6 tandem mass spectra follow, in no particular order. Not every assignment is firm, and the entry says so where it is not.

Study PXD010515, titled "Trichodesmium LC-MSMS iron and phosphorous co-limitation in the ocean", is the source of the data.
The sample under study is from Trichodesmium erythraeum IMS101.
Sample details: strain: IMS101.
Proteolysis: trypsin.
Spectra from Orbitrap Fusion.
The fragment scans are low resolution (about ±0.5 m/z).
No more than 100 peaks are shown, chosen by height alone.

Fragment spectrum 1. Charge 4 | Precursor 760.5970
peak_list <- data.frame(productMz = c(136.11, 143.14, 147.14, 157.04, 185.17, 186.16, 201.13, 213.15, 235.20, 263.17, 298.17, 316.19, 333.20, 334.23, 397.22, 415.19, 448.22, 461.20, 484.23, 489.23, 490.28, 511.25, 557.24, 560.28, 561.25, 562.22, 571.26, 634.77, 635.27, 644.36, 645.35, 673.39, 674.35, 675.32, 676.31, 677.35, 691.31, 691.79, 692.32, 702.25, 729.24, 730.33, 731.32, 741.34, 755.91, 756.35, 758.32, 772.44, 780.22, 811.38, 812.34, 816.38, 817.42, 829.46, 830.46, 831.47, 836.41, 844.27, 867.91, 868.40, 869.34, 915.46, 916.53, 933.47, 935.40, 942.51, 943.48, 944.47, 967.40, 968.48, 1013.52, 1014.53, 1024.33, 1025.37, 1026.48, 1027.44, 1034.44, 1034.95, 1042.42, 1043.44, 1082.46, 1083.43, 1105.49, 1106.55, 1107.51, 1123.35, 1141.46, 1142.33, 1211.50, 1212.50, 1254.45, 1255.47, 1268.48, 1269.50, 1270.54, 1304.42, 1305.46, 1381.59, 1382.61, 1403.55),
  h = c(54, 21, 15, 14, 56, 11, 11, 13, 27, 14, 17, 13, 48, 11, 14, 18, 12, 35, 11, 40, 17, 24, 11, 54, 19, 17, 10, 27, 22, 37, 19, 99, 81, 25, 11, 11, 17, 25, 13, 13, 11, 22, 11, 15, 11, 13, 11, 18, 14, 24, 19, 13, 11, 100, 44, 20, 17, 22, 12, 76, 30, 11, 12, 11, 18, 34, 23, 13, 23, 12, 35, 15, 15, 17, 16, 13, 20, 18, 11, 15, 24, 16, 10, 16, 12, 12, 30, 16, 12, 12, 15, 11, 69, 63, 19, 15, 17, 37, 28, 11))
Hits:
1) AAIDEEM[+15.9949]AHDPTVYVLGEDVGHYGGSYK (confidence 99%)
PTMs: oxidation on M7; Taxon: Trichodesmium erythraeum; Precursor neutral mass: 3038.359 Da
Fragment assignments: 674.35 -> y6; 868.40 -> y8; 1268.48 -> y12; 1269.50 -> y12 isotope; 136.11 -> immonium Y; 1381.59 -> y13; 869.34 -> y8 isotope; 1382.61 -> y13 isotope; 634.77 -> y12^2; 675.32 -> y6 isotope; 811.38 -> y7; 1082.46 -> y10; 511.25 -> y5; 967.40 -> y9; 143.14 -> b2; 691.31 -> y13^2; 1083.43 -> y10 isotope; 147.14 -> y1; 741.34 -> y14^2; 397.22 -> y3; 756.35 -> precursor-H2O^4; 968.48 -> y9 isotope; 1211.50 -> y11; 758.32 -> b7-H2O

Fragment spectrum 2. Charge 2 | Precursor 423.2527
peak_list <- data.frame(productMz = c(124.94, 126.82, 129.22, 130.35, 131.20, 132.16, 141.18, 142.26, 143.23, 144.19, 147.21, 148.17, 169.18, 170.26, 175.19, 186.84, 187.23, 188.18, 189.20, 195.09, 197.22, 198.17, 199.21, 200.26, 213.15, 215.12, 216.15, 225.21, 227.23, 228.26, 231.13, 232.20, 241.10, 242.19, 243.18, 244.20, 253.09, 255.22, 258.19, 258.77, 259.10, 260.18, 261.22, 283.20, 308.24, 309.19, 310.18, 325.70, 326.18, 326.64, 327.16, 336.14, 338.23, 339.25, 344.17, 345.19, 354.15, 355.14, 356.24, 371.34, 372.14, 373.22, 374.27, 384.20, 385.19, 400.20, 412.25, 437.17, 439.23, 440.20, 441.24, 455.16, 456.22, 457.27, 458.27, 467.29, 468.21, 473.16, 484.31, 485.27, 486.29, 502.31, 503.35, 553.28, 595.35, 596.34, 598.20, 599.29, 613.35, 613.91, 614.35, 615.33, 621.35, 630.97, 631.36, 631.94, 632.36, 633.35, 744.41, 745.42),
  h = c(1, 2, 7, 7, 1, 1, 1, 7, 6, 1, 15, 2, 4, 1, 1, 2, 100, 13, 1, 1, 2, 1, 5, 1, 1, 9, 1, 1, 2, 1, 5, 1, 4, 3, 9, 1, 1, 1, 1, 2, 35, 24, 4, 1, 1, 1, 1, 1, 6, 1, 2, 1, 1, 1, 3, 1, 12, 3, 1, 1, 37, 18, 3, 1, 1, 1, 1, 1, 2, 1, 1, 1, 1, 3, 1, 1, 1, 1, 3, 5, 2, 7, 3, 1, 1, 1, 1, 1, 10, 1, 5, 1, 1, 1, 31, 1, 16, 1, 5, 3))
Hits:
1) TIEELIK (confidence 60%)
2) TLEEILK (confidence 35%)
Mass alone cannot separate the I and L versions.
Precursor neutral mass: 844.491 Da
Fragment assignments under the best match: 187.23 -> a2; 631.36 -> y5; 260.18 -> y2; 147.21 -> y1; 613.35 -> y5-H2O; 215.12 -> b2; 243.18 -> y2-NH3; 502.31 -> y4; 326.18 -> b3-H2O; 485.27 -> y4-NH3; 744.41 -> y6; 484.31 -> y4-H2O; 503.35 -> y4 isotope; 745.42 -> y6 isotope; 344.17 -> b3; 486.29 -> y4-NH3 isotope

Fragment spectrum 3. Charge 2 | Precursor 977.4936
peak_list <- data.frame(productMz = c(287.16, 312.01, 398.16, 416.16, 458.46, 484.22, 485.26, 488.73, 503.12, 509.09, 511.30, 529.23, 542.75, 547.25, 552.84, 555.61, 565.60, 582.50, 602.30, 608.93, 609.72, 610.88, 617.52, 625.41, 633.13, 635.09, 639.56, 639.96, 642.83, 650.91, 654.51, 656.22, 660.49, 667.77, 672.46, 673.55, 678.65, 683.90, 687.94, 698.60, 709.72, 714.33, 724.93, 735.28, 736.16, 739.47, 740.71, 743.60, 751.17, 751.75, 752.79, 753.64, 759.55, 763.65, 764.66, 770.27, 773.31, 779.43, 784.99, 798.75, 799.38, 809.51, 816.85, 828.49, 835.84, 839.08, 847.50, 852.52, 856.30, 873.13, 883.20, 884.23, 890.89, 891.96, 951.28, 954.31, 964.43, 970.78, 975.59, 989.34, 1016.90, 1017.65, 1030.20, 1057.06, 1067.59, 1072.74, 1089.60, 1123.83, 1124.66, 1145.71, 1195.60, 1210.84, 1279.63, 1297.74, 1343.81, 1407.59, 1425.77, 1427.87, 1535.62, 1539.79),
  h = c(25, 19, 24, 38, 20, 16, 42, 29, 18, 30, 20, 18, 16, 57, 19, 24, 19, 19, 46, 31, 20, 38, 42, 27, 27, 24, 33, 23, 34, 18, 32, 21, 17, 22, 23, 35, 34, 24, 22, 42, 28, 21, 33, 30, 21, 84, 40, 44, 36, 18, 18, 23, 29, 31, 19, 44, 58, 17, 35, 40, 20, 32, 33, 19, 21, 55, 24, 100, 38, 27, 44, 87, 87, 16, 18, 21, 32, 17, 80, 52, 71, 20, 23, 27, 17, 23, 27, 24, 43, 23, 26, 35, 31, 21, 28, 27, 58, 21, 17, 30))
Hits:
1) SNLTIETEKEDEVYKR (confidence 90%)
PTMs: none; Taxon: Trichodesmium erythraeum; Precursor neutral mass: 1952.973 Da
Fragment assignments: 1425.77 -> y11; 770.27 -> y12^2; 416.16 -> b4; 809.51 -> y6; 759.55 -> b7; 1195.60 -> y9; 287.16 -> a3; 398.16 -> b4-H2O; 1145.71 -> b10; 511.30 -> b5-H2O; 565.60 -> y4; 529.23 -> b5

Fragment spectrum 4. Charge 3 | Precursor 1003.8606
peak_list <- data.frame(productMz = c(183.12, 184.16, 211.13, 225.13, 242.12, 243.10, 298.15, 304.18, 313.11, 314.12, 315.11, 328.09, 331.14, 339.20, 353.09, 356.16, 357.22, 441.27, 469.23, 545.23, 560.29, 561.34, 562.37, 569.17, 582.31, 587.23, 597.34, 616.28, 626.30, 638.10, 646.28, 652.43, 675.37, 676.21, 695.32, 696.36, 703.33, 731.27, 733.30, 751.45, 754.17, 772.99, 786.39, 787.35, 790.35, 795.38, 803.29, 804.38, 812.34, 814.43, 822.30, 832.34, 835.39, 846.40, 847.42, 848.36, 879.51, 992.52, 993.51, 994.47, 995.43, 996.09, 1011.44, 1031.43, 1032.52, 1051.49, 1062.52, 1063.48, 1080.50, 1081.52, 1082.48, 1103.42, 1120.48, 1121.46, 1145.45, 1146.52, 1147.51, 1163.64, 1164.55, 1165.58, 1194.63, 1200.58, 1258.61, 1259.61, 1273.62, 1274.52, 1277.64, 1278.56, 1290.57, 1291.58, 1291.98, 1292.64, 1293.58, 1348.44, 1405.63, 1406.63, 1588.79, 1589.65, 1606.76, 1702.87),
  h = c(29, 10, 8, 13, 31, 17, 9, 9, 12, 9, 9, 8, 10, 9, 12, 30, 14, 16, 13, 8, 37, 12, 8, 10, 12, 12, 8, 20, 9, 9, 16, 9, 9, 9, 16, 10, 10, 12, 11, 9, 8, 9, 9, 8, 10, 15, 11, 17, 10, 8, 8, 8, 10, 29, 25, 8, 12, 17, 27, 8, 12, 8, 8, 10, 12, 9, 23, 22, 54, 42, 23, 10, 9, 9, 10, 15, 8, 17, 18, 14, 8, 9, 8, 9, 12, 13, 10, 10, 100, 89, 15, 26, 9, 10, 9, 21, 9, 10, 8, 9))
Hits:
1) LQNIQISHGATLENSIPISFGNDTQAIK (confidence 99%)
PTMs: none; Taxon: Trichodesmium erythraeum; Precursor neutral mass: 3008.560 Da
Fragment assignments: 1290.57 -> y12; 1291.58 -> y12 isotope; 1080.50 -> y10; 1081.52 -> y10 isotope; 560.29 -> y5; 242.12 -> b2; 356.16 -> b3; 846.40 -> y8; 993.51 -> y9; 1062.52 -> b10; 1163.64 -> b11; 441.27 -> y4-H2O or a4; 1146.52 -> b11-NH3; 225.13 -> b2-NH3; 469.23 -> b4; 1273.62 -> y12-NH3; 561.34 -> y5 isotope; 582.31 -> b11^2; 1589.65 -> b15-H2O isotope; 703.33 -> b13^2; 331.14 -> y3; 1259.61 -> b12-NH3; 1405.63 -> b13; 751.45 -> b14-H2O^2; 1588.79 -> b15-H2O; 675.37 -> y6; 1606.76 -> b15; 328.09 -> a3; 994.47 -> y9 isotope; 1147.51 -> b11-NH3 isotope; 1258.61 -> b12-H2O; 597.34 -> b5

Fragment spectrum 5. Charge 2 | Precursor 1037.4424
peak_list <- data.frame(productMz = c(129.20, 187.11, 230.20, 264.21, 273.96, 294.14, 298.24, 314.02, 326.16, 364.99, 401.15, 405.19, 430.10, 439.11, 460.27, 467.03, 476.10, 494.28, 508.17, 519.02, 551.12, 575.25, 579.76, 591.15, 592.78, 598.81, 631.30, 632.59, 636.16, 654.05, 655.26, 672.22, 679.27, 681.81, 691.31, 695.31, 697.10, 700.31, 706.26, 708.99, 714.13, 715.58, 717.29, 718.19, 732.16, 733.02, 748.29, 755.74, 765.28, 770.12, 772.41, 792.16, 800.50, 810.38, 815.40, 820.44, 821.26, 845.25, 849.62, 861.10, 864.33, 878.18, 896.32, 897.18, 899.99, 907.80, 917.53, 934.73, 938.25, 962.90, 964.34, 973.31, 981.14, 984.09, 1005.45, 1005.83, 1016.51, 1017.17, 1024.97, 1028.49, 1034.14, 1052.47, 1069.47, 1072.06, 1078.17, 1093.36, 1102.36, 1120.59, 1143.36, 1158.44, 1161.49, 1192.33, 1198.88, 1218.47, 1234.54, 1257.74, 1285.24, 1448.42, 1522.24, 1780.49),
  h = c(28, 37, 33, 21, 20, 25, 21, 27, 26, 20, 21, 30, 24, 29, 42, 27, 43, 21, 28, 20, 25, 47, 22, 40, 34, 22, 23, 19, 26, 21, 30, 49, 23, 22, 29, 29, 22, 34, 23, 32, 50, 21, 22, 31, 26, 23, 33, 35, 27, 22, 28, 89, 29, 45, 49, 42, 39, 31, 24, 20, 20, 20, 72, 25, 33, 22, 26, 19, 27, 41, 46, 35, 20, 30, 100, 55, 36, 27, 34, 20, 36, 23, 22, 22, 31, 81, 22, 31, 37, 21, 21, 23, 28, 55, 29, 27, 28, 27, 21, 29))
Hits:
1) KC[+57.0215]DDC[+57.0215]IGDEVTSTVAEM[+15.9949]K (confidence 99%)
PTMs: carbamidomethylation on C2, carbamidomethylation on C5 and oxidation on M17; Taxon: Trichodesmium erythraeum; Precursor neutral mass: 2072.870 Da
Fragment assignments: 792.16 -> b6; 1093.36 -> b9; 964.34 -> b8; 973.31 -> y17^2; 405.19 -> y3-H2O; 129.20 -> y1-H2O; 294.14 -> y2; 1192.33 -> b10; 679.27 -> b5; 494.28 -> y4; 519.02 -> b4; 1028.49 -> precursor-H2O^2; 864.33 -> y8-H2O

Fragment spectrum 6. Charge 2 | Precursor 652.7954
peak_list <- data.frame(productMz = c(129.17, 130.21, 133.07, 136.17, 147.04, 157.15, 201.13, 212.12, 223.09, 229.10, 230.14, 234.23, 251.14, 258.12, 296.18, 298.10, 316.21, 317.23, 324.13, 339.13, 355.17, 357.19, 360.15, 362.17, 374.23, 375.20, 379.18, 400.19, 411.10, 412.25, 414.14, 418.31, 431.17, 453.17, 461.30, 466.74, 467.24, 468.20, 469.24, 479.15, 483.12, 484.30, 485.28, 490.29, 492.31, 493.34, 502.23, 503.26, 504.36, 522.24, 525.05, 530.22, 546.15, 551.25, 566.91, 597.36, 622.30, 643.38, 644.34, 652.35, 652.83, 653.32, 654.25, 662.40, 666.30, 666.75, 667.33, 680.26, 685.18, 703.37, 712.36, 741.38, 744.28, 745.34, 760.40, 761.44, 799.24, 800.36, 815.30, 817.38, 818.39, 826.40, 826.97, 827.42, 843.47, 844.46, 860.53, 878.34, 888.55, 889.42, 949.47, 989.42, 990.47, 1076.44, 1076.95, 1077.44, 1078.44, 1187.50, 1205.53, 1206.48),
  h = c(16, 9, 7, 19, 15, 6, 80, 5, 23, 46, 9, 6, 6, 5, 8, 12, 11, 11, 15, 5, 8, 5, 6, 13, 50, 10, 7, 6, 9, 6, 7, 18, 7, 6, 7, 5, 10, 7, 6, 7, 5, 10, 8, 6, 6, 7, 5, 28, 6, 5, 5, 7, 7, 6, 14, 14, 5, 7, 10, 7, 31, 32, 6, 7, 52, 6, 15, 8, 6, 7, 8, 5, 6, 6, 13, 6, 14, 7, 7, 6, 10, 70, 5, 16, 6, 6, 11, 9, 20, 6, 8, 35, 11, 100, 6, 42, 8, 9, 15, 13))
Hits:
1) VESYC[+57.0215]YEGGIK (confidence 99%)
PTMs: carbamidomethylation on C5; Taxon: Trichodesmium erythraeum; Precursor neutral mass: 1303.576 Da
Fragment assignments: 1076.44 -> y9; 201.13 -> a2; 826.40 -> y7; 666.30 -> y6; 374.23 -> y4; 229.10 -> b2; 989.42 -> y8; 503.26 -> y5; 136.17 -> immonium Y; 129.17 -> y1-H2O; 147.04 -> y1; 1205.53 -> y10; 1206.48 -> y10 isotope; 298.10 -> b3-H2O; 990.47 -> y8 isotope; 317.23 -> y3; 316.21 -> b3; 375.20 -> y4 isotope; 1187.50 -> y10-H2O; 479.15 -> b4; 461.30 -> b4-H2O; 504.36 -> y5 isotope; 357.19 -> y4-NH3